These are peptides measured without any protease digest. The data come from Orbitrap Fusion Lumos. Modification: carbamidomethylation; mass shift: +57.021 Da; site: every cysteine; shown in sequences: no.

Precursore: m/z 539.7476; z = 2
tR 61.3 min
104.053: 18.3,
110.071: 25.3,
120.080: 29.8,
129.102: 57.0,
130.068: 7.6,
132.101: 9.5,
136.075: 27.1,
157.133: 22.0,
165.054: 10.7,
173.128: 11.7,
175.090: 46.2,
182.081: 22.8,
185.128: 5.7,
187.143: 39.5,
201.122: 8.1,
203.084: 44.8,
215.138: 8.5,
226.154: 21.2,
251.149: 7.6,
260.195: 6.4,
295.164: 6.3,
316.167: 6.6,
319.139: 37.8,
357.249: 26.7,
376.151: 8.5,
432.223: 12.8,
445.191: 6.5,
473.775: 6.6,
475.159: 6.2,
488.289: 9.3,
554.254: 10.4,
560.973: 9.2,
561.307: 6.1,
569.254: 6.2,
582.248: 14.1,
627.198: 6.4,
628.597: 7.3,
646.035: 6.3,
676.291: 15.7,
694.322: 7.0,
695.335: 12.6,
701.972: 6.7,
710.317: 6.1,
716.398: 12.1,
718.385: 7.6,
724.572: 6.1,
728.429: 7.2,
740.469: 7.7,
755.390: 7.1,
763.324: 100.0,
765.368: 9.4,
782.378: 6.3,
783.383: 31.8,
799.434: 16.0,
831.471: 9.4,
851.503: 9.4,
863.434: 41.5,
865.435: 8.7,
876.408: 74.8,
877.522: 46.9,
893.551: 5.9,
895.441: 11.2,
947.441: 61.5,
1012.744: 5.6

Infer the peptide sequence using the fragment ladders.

The precursor ion (m/z 539.7476, charge 2+) has a neutral mass of 1077.481 Da.

Reading from the C-terminal end, the y series starts at water plus a proton (19.018):
y1 182.081: +163.063 = Y
y2 319.139: +137.058 = H
y3 432.223: +113.084 = L/I
y5 676.291: +244.068 = perhaps D + E (order unknown)
y6 763.324: +87.033 = S
y7 876.408: +113.084 = L/I
y8 947.441: +71.033 = A
From the final y ion to the full peptide (MH+): 131.05 = M

b series, read from the N-terminus, starting from a proton (1.007):
b2 203.084: +202.077 = perhaps A + M, or D + S, or T + T (order unknown)
b3 316.167: +113.083 = L/I

So far the sequence reads MALS{244.068}LHY, with masses in place of the unread parts. Mass does not tell L from I, so L stands for either.

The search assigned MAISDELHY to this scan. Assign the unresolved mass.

The gap of 244.068 is DE, calculated 244.070.
Peptide mass: 1077.480 Da (calculated).

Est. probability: 99%
Peaks accounted for: immonium M (104.053), immonium H (110.071), immonium Y (136.075), AI-CO internal (157.133), IS-CO internal (173.128), a2 (175.090), y1 (182.081), AI internal (185.128), IS internal (201.122), b2 (203.084), LH internal (251.149), b3 (316.167), y2 (319.139), y3 (432.223), ISDE internal (445.191), y5 (676.291), y6 (763.324), y7 (876.408), y8 (947.441)
Probably mixed in: TLM(ox)EVMPKI [z=2] - y1 (132.101), b2 (215.138), y2 (260.195), y3 (357.249), y4 (488.289), y6 (716.398), y7 (863.434)